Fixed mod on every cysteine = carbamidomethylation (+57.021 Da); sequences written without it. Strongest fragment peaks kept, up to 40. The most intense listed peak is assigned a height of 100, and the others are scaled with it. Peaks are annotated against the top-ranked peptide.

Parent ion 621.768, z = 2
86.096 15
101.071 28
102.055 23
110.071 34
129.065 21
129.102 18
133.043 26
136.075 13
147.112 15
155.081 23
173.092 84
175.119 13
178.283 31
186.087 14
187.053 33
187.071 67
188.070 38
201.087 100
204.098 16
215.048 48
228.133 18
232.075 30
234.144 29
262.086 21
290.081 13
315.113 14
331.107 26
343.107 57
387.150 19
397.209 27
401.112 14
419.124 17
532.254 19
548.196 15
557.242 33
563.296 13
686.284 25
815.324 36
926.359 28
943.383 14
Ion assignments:
- y1, 147.112
- y2, 234.144
- y3, 397.209
- y4, 557.242
- y5, 686.284
- y6, 815.324
- y7, 943.383
- b2, 201.087
- y1-18, 129.102
- y7-17, 926.359
- a2, 173.092
- int QEE, 387.150
- int EEC-18, 401.112
- int EEC, 419.124
- Q immonium, 101.071
- E immonium, 102.055
- C(cam) immonium, 133.043
- Y immonium, 136.075
Proposed peptides: {"AEVQEECYSK": "very strong"}
Modified residues: only the fixed ones; Formula: C51H79N13O21S; Species: Homo sapiens; Precursor neutral mass: 1241.521 Da; Cleavage: one end was not made by the enzyme; Residues whose order the peaks leave open: A1-E2

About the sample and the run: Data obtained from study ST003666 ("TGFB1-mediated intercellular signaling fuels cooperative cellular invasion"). Organism(s): Homo sapiens. The sample: material: conditioned medium; strain: leader subpopulation. The digest was prepared with trypsin. These are HCD spectra acquired on Thermo Orbitrap Fusion Lumos Tribrid.